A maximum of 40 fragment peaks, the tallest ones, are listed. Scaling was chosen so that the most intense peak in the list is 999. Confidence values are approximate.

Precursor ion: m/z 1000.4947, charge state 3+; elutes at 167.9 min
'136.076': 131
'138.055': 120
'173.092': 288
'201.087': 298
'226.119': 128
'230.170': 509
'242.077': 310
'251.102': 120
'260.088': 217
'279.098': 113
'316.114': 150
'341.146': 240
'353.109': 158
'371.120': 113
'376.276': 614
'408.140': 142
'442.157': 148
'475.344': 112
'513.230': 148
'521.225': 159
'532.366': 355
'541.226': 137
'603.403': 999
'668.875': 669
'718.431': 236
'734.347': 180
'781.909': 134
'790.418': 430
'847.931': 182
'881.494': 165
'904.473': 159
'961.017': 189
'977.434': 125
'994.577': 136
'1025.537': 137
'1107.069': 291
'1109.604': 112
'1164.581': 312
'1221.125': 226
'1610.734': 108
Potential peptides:
1. AEDGSVIDYELIDQDARDLYDAGVK[+229.1629]: secure
Formula: C127[13C]4H204N31[15N]O48
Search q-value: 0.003
Neutral mass: 2998.462 Da
Stretches of unproven order: A1-E2, G4-V6, Q14-D15, A16-R17
Peak annotations: y4 (603.403), y10^2 (668.875), y1 (376.276), whole tag (230.170), y12^2 (790.418), y3 (532.366), y18^2 (1164.581), DGS-H2O internal (242.077), b2 (201.087), y17^2 (1107.069), a2 (173.092), y5 (718.431), y19^2 (1221.125), DGS internal (260.088), y15^2 (961.017), y13^2 (847.931), y6 (881.494), y14^2 (904.473), IDYE internal (521.225), b3 (316.114), b5-H2O (442.157), DYE internal (408.140), b6-H2O (541.226), y16^2 (1025.537), y7 (994.577), y12-NH3^2 (781.909), immonium Y (136.076), DY-CO internal (251.102), DY internal (279.098), y2 (475.344), y8 (1109.604)

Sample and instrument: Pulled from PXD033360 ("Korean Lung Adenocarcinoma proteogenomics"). Taxon: Homo sapiens. Sample conditions: material: lung tissue; clinical group: never-smoker lung adenocarcinoma without EGFR or ALK alteration; extract: tryptic peptides, high-pH reversed-phase fraction, global proteome; fraction: 2. Digested with trypsin. Spectra were recorded on Q Exactive using HCD fragmentation.